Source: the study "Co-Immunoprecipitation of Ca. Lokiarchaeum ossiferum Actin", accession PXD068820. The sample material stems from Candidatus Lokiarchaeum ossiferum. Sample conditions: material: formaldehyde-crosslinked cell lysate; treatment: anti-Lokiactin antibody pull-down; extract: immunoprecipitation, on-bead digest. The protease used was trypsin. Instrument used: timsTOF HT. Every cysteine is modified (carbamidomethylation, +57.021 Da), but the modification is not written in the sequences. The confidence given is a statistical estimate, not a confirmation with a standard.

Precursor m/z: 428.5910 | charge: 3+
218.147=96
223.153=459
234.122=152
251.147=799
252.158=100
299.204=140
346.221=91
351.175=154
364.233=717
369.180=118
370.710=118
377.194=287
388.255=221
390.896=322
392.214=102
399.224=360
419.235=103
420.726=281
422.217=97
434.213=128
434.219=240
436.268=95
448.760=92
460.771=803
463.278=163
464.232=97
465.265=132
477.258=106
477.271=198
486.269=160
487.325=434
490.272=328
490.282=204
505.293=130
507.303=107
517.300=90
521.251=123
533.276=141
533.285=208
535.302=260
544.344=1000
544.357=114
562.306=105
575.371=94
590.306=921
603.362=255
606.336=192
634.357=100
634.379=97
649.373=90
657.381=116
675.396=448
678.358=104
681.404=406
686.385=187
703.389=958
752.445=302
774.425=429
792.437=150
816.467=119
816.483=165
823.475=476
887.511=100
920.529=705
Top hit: LHIPAAHGVGIAK
Estimated probability: 0.99
Modified residues: none
Monoisotopic mass: 1282.7510 Da
Precursor error: +0.1 ppm
Cleavages seen: 11 of 12
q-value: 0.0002
Neutral mass: 1282.751 Da
Annotation: 218.147 is y2; 223.153 is a2; 251.147 is b2; 346.221 is b3-H2O; 351.175 is internal HGVG; 364.233 is b3; 370.710 is b7 2+; 377.194 is internal PAAH; 388.255 is y4; 390.896 is y12 3+; 399.224 is b8 2+; 434.213 is internal PAAHG; 448.760 is b9 2+; 460.771 is y10 2+; 477.271 is b10 2+; 487.325 is y5; 533.285 is internal PAAHGV; 544.344 is y6; 603.362 is b6; 681.404 is y7; 752.445 is y8; 823.475 is y9; 920.529 is y10